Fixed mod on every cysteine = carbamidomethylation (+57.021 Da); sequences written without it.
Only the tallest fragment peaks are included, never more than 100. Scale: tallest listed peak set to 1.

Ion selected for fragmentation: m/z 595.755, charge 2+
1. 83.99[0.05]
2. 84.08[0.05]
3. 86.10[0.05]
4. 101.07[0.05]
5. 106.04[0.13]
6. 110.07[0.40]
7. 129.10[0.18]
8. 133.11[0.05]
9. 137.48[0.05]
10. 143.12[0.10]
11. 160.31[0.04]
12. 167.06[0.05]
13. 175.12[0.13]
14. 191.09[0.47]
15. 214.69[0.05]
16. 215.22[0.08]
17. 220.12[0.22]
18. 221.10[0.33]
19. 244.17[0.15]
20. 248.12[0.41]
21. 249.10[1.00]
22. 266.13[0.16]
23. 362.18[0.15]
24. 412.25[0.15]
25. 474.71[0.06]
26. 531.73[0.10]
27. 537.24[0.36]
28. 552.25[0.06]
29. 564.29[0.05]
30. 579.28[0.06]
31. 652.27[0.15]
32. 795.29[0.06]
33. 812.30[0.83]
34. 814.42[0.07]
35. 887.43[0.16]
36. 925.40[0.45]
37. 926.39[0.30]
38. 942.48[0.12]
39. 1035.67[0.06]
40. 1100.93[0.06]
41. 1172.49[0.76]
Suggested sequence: QHLCDTCTR - very strong
Share of listed intensity explained: 53%; Bonds covered: 6 of 8; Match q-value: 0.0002; Neutral mass: 1189.495 Da
Fragment ions:
mz,ion
175.12,y1+
537.24,y4+
652.27,y5+
812.30,y6+
925.40,y7+
531.73,y8++
266.13,b2+
795.29,y6-NH3+
248.12,b2-H2O+
249.10,b2-NH3+
362.18,b3-NH3+
101.07,a1+
86.10,imm(L/I)
110.07,imm(H)

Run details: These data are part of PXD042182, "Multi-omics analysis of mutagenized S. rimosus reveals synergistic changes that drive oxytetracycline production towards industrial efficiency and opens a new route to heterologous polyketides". Sample origin: Streptomyces rimosus subsp. rimosus. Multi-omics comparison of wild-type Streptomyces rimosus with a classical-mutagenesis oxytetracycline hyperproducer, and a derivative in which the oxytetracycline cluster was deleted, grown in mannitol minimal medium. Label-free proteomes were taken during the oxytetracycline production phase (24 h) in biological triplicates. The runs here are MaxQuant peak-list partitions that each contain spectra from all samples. Experimental condition: material: cells. Proteolysis was carried out with trypsin. Spectrometer: Q Exactive HF. The software merged each recognised isotope cluster into one peak at charge 1.